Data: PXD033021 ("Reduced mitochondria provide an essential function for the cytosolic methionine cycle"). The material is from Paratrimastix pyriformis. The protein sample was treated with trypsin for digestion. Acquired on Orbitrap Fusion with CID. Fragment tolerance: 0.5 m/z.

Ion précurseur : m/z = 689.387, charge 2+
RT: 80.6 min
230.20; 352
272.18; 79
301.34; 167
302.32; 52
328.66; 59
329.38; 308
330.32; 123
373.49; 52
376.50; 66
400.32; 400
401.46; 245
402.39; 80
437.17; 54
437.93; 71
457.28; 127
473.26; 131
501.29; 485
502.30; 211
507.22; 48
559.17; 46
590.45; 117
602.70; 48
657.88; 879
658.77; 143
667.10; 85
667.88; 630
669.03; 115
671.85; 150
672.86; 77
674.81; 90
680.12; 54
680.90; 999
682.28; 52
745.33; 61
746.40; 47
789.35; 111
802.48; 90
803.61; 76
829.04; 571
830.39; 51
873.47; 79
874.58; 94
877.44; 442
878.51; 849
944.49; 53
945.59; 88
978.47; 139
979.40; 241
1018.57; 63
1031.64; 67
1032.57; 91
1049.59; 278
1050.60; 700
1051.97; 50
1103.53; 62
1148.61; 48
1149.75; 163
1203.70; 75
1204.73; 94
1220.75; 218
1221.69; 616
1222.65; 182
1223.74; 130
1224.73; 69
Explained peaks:
  877.44 y9
  978.47 y10
  1049.59 y11
  329.38 b1
  400.32 b2
  501.29 b3
  745.33 b5
  802.48 b6
  873.47 b7
  944.49 b8
  1031.64 b9
  1203.70 b11
  1032.57 y11-NH3
  301.34 a1
  473.26 a3
  502.30 b3 iso1
Top hit: (tmt)-VATPFGAASATR
How sure: 0.99
Chemical formula: C58[13C]4H101N16[15N]O18
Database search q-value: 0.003
Measured neutral mass: 1376.759 Da